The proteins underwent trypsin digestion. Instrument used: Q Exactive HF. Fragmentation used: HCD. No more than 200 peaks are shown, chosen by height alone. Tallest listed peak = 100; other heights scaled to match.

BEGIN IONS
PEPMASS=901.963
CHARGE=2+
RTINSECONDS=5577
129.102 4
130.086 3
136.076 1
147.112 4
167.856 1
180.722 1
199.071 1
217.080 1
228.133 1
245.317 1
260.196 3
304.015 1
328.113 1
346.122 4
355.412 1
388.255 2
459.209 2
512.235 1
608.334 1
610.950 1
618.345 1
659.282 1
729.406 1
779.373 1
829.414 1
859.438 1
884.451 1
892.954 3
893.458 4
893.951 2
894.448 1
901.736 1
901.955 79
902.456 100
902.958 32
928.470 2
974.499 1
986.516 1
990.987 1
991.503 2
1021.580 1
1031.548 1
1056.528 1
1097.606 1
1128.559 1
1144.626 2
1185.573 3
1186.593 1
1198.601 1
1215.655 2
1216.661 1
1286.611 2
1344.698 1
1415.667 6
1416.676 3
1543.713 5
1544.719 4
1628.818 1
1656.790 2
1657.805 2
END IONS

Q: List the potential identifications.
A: (+42.01)-SSELEALRQETEQLK - 0.99

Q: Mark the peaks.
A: 129.102 y1-H2O+; 130.086 y1-NH3+; 147.112 y1+; 199.071 b2-H2O+; 217.080 b2+; 260.196 y2+; 328.113 b3-H2O+; 346.122 b3+; 388.255 y3+; 459.209 b4+; 608.334 y10++; 618.345 y5+; 659.282 b6+; 729.406 y12++; 892.954 parent-H2O++; 893.458 parent-NH3++; 901.955 parent++; 902.456 parent++ 13C; 902.958 parent++ 13C2; 928.470 b8+; 1031.548 y8+; 1056.528 b9+; 1144.626 y9+; 1185.573 b10+; 1215.655 y10+; 1216.661 y10+ 13C; 1286.611 b11+; 1344.698 y11+; 1415.667 b12+; 1416.676 b12+ 13C; 1543.713 b13+; 1544.719 b13+ 13C; 1656.790 b14+; 1657.805 b14+ 13C